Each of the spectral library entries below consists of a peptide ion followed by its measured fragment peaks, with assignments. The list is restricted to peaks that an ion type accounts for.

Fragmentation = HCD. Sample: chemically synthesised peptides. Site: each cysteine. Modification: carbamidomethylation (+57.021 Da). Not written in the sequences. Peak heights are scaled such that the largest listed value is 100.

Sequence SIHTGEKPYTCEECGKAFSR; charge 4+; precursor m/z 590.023
(110.071 32) immonium H
(133.043 6) immonium C(cam)
(173.129 34) a2
(223.155 5) int IH-CO
(233.129 10) int PY-CO
(239.114 11) int HT
(251.150 26) int IH
(261.123 7) int PY
(320.172 12) b3-H2O
(338.182 21) b3
(409.222 10) y3
(413.206 13) y7²⁺
(439.232 6) b4
(477.728 5) y8²⁺
(480.256 26) y4
(535.571 19) y13³⁺
(539.993 75) y18⁴⁺
(540.244 100) y18⁴⁺+i
(557.771 6) b10²⁺
(585.523 33) parent-H2O⁴⁺
(585.771 37) parent-NH3⁴⁺
(607.285 5) b6-H2O
(622.263 13) y10²⁺
(625.292 8) b6
(640.285 13) y16³⁺
(665.377 8) y6
(672.787 32) y11²⁺
(673.969 48) y17³⁺
(719.656 27) y18³⁺
(754.313 15) y12²⁺
(793.841 5) y13-H2O²⁺
(802.848 39) y13²⁺
(825.402 8) y7
(866.887 5) y14²⁺
(954.443 6) y8
Reliability: 0.99

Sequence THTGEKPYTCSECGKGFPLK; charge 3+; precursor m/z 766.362
(110.071 8) immonium H
(129.102 45) y1-H2O
(130.086 13) y1-NH3
(136.076 5) immonium Y
(147.113 18) y1
(211.119 9) a2
(233.128 4) int PY-CO
(239.114 100) b2
(261.123 5) int PY
(288.120 5) int TGE
(340.163 18) b3
(357.250 32) y3
(453.748 5) y8²⁺
(526.228 8) b5
(561.341 10) y5
(641.801 4) y11²⁺
(654.319 5) b6
(692.328 6) y12²⁺
(732.680 10) y19³⁺
(746.455 8) y7
(760.361 31) parent-H2O³⁺
(813.370 6) y14-H2O²⁺
(822.380 19) y14²⁺
(886.425 12) y15²⁺
(906.490 14) y8
(961.920 7) b17-H2O²⁺
(970.925 7) b17²⁺
(979.465 20) y17²⁺
(1020.969 10) y18-H2O²⁺
(1029.984 45) y18²⁺
(1075.986 5) b19²⁺
(1122.552 11) y10
(1282.590 12) y11
(1383.651 7) y12
(1643.758 17) y14
Reliability: 0.99

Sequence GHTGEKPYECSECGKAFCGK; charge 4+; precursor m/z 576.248
(110.071 18) immonium H
(120.081 8) immonium F
(129.102 100) y1-H2O
(130.086 10) y1-NH3
(133.043 18) immonium C(cam)
(136.076 9) immonium Y
(147.113 11) y1
(159.077 6) int TG
(167.093 34) a2
(186.124 13) y2-H2O
(195.088 89) b2
(204.134 17) y2
(217.082 4) int SE
(233.129 23) int PY-CO
(239.113 10) int HT
(261.123 13) int PY
(265.119 4) int YE-CO
(278.123 6) b3-H2O
(290.082 4) int EC
(293.113 4) int YE
(296.136 14) b3
(346.154 8) y3-H2O
(364.165 29) y3
(390.166 12) int PYE
(482.198 9) b5
(511.233 21) y4
(564.899 5) y14³⁺
(565.235 9) y14³⁺+i
(571.742 5) parent-H2O⁴⁺
(571.997 7) parent-NH3⁴⁺
(572.246 10) y10²⁺
(582.271 39) y5
(592.280 5) b6-H2O
(652.264 12) y11²⁺
(703.305 4) y18³⁺
(707.779 8) y12-H2O²⁺
(710.368 6) y6
(716.786 8) y12²⁺
(767.392 16) y7
(798.321 12) y13²⁺
(846.845 18) y14²⁺
(927.416 12) y8
(1056.459 4) y9
(1143.496 7) y10
(1303.531 4) y11
Reliability: 0.99